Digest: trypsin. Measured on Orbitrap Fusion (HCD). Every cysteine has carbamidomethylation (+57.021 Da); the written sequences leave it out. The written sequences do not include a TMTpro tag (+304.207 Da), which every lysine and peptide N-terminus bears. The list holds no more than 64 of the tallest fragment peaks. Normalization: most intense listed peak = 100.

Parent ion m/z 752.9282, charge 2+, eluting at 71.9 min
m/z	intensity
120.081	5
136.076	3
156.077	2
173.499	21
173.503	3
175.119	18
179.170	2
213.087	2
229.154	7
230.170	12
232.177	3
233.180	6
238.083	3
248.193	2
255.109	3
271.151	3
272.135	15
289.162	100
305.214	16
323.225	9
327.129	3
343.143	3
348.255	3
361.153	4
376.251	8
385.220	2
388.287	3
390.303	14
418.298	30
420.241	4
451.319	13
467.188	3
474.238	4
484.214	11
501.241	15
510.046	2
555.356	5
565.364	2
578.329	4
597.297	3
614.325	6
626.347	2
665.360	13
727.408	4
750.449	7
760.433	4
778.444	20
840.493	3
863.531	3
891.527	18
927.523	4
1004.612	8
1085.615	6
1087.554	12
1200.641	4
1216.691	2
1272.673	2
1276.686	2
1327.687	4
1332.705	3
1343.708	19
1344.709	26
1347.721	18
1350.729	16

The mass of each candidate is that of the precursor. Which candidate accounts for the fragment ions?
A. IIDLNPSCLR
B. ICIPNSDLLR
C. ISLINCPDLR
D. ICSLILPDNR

The answer is ICSLILPDNR, option D. Matching the b and y ions to the spectrum gives 3 for A, 5 for B, 3 for C and 15 for D.

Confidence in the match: 99%
Ion assignments: y1 at 175.12; y2 at 289.16; y4 at 501.24; y5 at 614.33; y6 at 727.41; y7 at 840.49; y8 at 927.52; y9 at 1087.55; b1 at 418.30; b2 at 578.33; b3 at 665.36; b4 at 778.44; b5 at 891.53; b6 at 1004.61; b8 at 1216.69; y2-H2O at 271.15; y2-NH3 at 272.14; y4-NH3 at 484.21; y5-NH3 at 597.30; b4-H2O at 760.43; a1 at 390.30; a4 at 750.45; a5 at 863.53; int(PD) at 213.09; int(PDN) at 327.13; int(CSL-H2O) at 343.14; int(CSL) at 361.15; int(CSLI) at 474.24; tag ion at 305.21